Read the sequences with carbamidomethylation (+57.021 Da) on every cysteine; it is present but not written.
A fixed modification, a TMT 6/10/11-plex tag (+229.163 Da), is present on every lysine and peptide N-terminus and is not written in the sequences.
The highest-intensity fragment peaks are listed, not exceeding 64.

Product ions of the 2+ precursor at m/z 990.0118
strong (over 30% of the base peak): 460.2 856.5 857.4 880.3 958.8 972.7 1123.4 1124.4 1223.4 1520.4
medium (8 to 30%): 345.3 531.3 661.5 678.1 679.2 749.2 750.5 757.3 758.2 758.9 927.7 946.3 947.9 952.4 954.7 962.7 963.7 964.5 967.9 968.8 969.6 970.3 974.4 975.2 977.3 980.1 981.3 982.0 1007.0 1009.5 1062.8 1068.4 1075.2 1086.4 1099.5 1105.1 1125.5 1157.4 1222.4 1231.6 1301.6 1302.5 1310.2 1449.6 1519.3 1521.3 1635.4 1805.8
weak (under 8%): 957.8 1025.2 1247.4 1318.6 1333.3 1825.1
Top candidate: DDAFAMQDVPLSSVVR
Probability: 0.99
Chemical formula: C83[13C]4H140N21[15N]O28S
Monoisotopic mass: 1978.0033 Da
Share of listed intensity explained: 24%
Cleavages seen: 6 of 15
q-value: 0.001
Peaks accounted for:
460.2 y_4 or b_2
531.3 b_3
749.2 b_5
757.3 y_7
758.2 y_7 iso1
856.5 y_8
880.3 b_6
1099.5 y_10
1123.4 b_8
1222.4 b_9
1301.6 y_12
1302.5 b_10-NH3

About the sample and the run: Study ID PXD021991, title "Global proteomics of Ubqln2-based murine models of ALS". Species listed for the study: Homo sapiens and Mus musculus. Conditions of this sample: material: hippocampus; tmt channels: Ubqln2 knockout and wild type littermates mixed; method: TMT10-plex SPS-MS3, Orbitrap Fusion; fraction: 1. Protein digestion was performed with trypsin. Fragmentation method: CID. Fragment m/z values are accurate only to about 0.5.